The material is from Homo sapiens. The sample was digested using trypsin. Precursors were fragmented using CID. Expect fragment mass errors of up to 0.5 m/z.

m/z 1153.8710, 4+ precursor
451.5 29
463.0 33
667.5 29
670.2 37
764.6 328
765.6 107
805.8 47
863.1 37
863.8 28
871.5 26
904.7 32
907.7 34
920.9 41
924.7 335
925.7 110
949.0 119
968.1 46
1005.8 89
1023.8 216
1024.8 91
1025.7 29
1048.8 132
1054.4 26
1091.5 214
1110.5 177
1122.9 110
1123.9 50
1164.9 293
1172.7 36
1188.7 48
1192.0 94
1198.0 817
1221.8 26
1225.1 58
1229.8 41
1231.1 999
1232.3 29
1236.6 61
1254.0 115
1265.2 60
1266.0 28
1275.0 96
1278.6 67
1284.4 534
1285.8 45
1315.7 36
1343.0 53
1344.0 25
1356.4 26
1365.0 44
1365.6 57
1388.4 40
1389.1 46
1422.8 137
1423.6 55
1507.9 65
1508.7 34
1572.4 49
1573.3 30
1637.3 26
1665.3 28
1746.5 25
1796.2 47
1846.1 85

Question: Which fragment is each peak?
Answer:
mz,ion
451.5,y1
667.5,y3
764.6,y4
924.7,y5
463.0,y5 2+
1023.8,y6
1122.9,y7
1285.8,y8
1343.0,y9
670.2,b6 2+
805.8,b9 2+
920.9,b11 2+
1265.2,b15 2+
1315.7,b16 2+
1365.0,b17 2+
949.0,b18 3+
907.7,y5-NH3
765.6,y4 isotope
925.7,y5 isotope
1024.8,y6 isotope
1123.9,y7 isotope
1344.0,y9 isotope

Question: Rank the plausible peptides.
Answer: [TMTpro]-K[TMTpro]EPLYVGVDDDK[TMTpro]ANATVDGLEQGYVVC[Carbamidomethyl]PSEK[TMTpro] (99%)

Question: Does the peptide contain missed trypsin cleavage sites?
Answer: Yes, 2; the enzyme did not cut after K1 and K12.

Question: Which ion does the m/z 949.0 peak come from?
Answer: The identity of the m/z 949.0 peak is b18 3+: the first 18 residues (KEPLYVGVDDDKANATVD), charge 3+.